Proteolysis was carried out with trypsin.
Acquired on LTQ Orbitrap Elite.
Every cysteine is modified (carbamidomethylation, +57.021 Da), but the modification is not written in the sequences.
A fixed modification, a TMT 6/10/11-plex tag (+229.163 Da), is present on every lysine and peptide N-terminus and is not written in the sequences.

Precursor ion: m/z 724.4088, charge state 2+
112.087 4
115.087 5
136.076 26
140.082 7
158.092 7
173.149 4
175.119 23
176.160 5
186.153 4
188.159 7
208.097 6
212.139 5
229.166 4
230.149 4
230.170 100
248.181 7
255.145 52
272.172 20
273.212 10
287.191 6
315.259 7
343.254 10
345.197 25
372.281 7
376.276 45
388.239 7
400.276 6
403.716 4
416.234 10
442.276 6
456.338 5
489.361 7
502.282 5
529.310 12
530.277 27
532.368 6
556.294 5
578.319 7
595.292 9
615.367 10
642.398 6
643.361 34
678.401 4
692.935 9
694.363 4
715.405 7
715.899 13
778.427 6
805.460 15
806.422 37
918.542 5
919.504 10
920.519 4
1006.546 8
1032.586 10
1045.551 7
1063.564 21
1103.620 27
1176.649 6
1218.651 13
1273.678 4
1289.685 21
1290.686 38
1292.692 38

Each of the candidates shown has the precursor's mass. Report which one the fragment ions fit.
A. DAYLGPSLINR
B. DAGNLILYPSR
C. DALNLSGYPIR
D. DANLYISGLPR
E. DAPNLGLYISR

Choice D (DANLYISGLPR). Matched b and y ions: 6 for A, 6 for B, 11 for C, 18 for D and 6 for E.

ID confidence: 0.99
Identified fragments:
immonium R-NH3: 112.09
immonium Y: 136.08
y1-NH3: 158.09
y1: 175.12
intact tag: 230.17
y2-NH3: 255.15
y2: 272.17
b1: 345.20
a2: 388.24
b2: 416.23
y4: 442.28
a3: 502.28
y5: 529.31
b3: 530.28
a4: 615.37
y6: 642.40
b4: 643.36
prec-H2O²⁺: 715.41
prec-NH3²⁺: 715.90
a5: 778.43
y7: 805.46
b5: 806.42
y8: 918.54
b6: 919.50
b7: 1006.55
y9: 1032.59
b8-H2O: 1045.55
b8: 1063.56
y10: 1103.62
b9: 1176.65